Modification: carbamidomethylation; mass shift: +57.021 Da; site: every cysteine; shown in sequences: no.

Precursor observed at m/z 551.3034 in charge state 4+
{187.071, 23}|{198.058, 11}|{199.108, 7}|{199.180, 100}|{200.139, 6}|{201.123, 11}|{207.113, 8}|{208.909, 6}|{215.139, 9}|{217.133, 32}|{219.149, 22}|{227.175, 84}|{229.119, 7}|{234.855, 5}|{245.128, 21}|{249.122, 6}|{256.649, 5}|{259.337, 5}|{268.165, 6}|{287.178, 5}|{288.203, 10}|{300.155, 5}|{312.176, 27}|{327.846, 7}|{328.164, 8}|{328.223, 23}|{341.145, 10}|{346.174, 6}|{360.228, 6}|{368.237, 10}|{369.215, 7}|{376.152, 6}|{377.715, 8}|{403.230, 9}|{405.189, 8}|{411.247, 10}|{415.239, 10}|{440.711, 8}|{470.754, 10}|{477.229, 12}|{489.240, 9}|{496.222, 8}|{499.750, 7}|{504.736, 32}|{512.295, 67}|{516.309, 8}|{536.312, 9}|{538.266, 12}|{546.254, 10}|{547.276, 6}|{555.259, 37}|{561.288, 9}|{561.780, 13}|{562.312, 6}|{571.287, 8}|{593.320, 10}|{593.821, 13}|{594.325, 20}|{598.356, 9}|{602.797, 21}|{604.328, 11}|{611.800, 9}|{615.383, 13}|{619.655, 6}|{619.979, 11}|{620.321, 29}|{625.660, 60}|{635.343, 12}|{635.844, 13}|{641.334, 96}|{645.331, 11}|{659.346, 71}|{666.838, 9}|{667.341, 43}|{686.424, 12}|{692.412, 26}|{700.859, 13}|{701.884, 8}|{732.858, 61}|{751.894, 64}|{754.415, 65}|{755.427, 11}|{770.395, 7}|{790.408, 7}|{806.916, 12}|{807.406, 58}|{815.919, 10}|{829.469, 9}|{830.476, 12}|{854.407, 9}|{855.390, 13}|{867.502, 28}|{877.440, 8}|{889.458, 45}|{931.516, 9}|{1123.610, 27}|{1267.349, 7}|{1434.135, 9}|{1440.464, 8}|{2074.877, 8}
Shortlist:
- ILTPFQGQGHGAQLLETVHR: 99%
Mods: none
Theoretical neutral mass: 2201.1705 Da
Error: +6.3 ppm
Intensity explained: 52%
Backbone bonds with an ion: 13 of 19
Source protein: Histone acetyltransferase type B catalytic subunit (HAT1, O14929)
Position in protein: 243-262
Organism: Homo sapiens
Precursor neutral mass: 2201.184 Da
Ion assignments: 312.176: y2, 411.247: y3, 512.295: y4, 256.649: y4 2+, 641.334: y5, 754.415: y6, 377.715: y6 2+, 867.502: y7, 1123.610: y10, 562.312: y10 2+, 659.346: y12 2+, 751.894: y14 2+, 815.919: y15 2+, 889.458: y16 2+, 625.660: y17 3+, 227.175: b2, 328.223: b3, 806.916: y15-H2O 2+, 807.406: y15-NH3 2+, 199.180: a2, 199.108: int(TP), 201.123: int(TV), 215.139: int(LT), 217.133: int(PF-CO), 245.128: int(PF), 328.164: int(TPF-H2O), 346.174: int(TPF)

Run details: The biological material was derived from Homo sapiens. Sample conditions: material: cell lysate tryptic digest; method: 1D RP UHPLC-MS/MS, 600 min gradient. The technique used to fragment the peptides was HCD.